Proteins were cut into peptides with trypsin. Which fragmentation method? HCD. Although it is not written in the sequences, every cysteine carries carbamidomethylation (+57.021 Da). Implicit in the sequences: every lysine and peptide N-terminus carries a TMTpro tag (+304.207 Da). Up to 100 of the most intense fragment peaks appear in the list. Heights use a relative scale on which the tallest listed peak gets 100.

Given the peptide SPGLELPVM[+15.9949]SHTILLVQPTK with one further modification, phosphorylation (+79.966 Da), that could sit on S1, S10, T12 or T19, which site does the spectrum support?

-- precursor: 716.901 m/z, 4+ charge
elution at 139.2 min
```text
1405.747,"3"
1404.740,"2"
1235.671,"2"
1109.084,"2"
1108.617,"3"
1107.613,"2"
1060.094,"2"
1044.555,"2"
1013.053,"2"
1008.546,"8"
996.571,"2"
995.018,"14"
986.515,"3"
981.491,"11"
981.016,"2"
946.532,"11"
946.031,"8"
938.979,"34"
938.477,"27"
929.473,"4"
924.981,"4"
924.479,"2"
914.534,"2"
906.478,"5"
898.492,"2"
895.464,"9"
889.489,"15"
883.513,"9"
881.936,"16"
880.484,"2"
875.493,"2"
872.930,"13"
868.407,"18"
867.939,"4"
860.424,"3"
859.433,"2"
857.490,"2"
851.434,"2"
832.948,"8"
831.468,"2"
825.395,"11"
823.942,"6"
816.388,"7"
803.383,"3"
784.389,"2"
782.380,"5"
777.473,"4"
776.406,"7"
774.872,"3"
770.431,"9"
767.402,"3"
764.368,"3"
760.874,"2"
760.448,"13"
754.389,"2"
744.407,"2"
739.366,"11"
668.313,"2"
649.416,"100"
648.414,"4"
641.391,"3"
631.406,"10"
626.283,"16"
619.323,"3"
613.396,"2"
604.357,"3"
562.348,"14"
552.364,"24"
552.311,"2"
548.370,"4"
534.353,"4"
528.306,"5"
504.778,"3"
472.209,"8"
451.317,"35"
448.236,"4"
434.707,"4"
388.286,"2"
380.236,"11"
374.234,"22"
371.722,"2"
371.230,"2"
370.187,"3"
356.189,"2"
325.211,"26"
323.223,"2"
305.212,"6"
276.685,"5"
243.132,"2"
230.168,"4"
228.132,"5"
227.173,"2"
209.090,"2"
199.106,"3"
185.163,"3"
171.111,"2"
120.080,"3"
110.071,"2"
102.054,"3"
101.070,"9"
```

Take b3 at 626.283, b5 at 868.407 and b6 at 981.491: this evidence fits S1 and not S10. Putting the modification on S1 matches b3 at 626.283, b5 at 868.407 and b6 at 981.491; putting it on T12 does not. The ions y3++ at 325.211, y3 at 649.416 and b14++ at 938.477 fit S1 and not T19. The modified residue is S1: S[+79.9663]PGLELPVM[+15.9949]SHTILLVQPTK.

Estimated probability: 99%
Fragment matches: 451.317 [y1], 552.364 [y2], 276.685 [y2++], 649.416 [y3], 325.211 [y3++], 777.473 [y4], 472.209 [b1], 626.283 [b3], 739.366 [b4], 868.407 [b5], 981.491 [b6], 774.872 [b11++], 825.395 [b12++], 881.936 [b13++], 938.477 [b14++], 995.018 [b15++], 1044.555 [b16++], 534.353 [y2-H2O], 631.406 [y3-H2O], 760.448 [y4-NH3], 380.236 [y4-H2O++], 528.306 [b3-H3PO4], 641.391 [b4-H3PO4], 770.431 [b5-H3PO4], 883.513 [b6-H3PO4], 776.406 [b12-H3PO4++], 816.388 [b12-H2O++], 832.948 [b13-H3PO4++], 872.930 [b13-H2O++], 889.489 [b14-H3PO4++], 929.473 [b14-H2O++], 946.031 [b15-H3PO4++], 171.111 [int GL], 199.106 [int PT], 227.173 [int IL], 228.132 [int VQ], 243.132 [int LE], 101.070 [Q immonium], 102.054 [E immonium], 110.071 [H immonium], 305.212 [intact tag], 938.979 [b14++ iso1], 946.532 [b15-H3PO4++ iso1]